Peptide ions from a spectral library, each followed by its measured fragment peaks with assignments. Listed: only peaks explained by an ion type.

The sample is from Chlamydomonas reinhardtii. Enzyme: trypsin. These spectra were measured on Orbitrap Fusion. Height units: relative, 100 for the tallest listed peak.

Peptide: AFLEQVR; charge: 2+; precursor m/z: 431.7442
644.371 : 58.3 [y5]
627.348 : 1.0 [y5-NH3]
531.287 : 36.9 [y4]
513.279 : 3.4 [y4-H2O]
402.246 : 15.1 [y3]
385.217 : 3.1 [y3-NH3]
371.192 : 3.7 [internal LEQ]
274.187 : 1.4 [y2]
261.158 : 1.1 [internal FL]
258.109 : 1.4 [internal EQ]
257.158 : 1.6 [y2-NH3]
243.133 : 3.8 [internal LE]
233.165 : 7.9 [internal FL-CO]
219.112 : 20.5 [b2]
215.138 : 4.2 [internal LE-CO]
191.118 : 66.6 [a2]
175.119 : 10.8 [y1]
158.092 : 3.0 [y1-NH3]
120.081 : 68.7 [Imm-F]
102.055 : 1.4 [Imm-E]
101.071 : 100.0 [Imm-Q]
86.097 : 24.4 [Imm-L/I]
72.081 : 4.7 [Imm-V]
Confidence in the match: 99%

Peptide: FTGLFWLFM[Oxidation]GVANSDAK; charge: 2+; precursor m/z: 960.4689
1290.640 : 49.8 [y12-CH4SO]
1104.563 : 31.0 [y11-CH4SO]
1055.477 : 60.9 [y10]
991.482 : 55.4 [y10-CH4SO]
844.415 : 46.4 [y9-CH4SO]
761.376 : 66.3 [y8]
605.292 : 69.9 [y6]
534.253 : 29.5 [y5]
419.227 : 26.3 [b4]
391.232 : 55.3 [a4]
334.153 : 17.3 [internal FW]
306.148 : 24.6 [b3]
288.134 : 100.0 [b3-H2O]
249.122 : 18.5 [b2]
218.150 : 22.6 [y2]
159.092 : 14.2 [Imm-W]
Confidence in the match: 99%